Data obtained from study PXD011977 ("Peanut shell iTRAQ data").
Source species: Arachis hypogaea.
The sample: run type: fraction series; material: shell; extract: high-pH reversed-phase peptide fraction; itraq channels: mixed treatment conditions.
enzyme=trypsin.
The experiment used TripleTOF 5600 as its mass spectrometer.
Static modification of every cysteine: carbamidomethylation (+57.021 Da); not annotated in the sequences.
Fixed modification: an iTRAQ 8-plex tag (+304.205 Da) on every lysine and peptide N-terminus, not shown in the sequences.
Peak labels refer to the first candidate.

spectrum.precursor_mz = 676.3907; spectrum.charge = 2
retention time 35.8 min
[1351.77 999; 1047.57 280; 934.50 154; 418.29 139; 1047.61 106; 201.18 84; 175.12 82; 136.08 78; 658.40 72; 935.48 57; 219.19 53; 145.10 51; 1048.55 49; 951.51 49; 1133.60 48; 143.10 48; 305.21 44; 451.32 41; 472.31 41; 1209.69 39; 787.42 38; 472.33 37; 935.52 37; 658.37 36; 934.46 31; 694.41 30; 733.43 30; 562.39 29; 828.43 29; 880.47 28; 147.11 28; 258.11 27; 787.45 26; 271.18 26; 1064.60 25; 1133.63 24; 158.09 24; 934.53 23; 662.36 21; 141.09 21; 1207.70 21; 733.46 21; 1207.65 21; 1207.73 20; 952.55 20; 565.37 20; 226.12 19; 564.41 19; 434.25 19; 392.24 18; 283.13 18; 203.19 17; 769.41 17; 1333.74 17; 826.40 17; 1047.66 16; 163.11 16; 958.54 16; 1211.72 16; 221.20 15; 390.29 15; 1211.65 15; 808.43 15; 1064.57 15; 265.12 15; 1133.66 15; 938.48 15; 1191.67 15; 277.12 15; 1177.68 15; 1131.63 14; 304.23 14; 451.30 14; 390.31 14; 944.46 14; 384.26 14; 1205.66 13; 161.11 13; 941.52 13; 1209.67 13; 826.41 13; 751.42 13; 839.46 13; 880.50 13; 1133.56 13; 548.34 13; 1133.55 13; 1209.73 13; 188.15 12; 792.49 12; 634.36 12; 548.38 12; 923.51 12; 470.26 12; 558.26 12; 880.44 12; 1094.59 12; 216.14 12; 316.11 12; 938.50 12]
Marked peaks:
158.09,y1-NH3
175.12,y1
258.11,internal-GEA
271.18,y2-NH3
305.21,tag ion
316.11,internal-EGE
384.26,y3-NH3
418.29,b1
472.33,y4
565.37,b2
658.40,y6
694.41,b3
733.43,b4-H2O
751.42,b4
769.41,y7-H2O
787.42,y7
880.47,b5
923.51,a6
934.50,y8
951.51,b6
1064.60,b7
1177.68,b8
Rank 1: IFEGEALLR
Confidence in the match: confident
Mods: only the fixed ones
Elemental formula: C55[13C]7H102N15[15N]O17
Error: -10.8 ppm
Explained intensity: 23%
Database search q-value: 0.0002
Precursor neutral mass: 1350.767 Da